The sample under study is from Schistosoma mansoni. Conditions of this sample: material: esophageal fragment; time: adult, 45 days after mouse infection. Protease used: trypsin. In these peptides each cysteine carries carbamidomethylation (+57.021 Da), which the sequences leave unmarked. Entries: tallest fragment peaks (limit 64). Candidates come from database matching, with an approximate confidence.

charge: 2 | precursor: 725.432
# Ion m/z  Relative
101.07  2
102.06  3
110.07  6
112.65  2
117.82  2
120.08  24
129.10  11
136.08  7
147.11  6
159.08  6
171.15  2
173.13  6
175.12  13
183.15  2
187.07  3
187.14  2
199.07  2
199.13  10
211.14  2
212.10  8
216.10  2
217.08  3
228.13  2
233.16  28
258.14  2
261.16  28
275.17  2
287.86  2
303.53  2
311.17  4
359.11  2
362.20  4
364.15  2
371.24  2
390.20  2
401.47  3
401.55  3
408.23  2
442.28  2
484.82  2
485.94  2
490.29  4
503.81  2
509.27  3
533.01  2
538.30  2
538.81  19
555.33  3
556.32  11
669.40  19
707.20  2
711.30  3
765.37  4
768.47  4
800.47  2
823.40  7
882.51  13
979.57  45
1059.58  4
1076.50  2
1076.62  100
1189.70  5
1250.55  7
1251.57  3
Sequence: IFIPPNVINGPLR [near certain]
Modified residues: none; Calculated monoisotopic mass: 1448.8504 Da; Intensity explained: 70%; Bonds covered: 9 of 12; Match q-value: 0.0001
Peak assignments:
m/z 120.08: F immonium
m/z 175.12: y_1
m/z 183.15: int. IP-CO
m/z 211.14: int. IP
m/z 212.10: int. PN
m/z 228.13: int. IN
m/z 233.16: a_2
m/z 261.16: b_2
m/z 311.17: int. PNV
m/z 408.23: int. PPNV
m/z 442.28: y_4
m/z 490.29: y_9^2
m/z 538.30: int. PNVIN
m/z 538.81: y_10^2
m/z 556.32: y_5
m/z 669.40: y_6
m/z 768.47: y_7
m/z 882.51: y_8
m/z 979.57: y_9
m/z 1059.58: y_10-NH3
m/z 1076.62: y_10
m/z 1189.70: y_11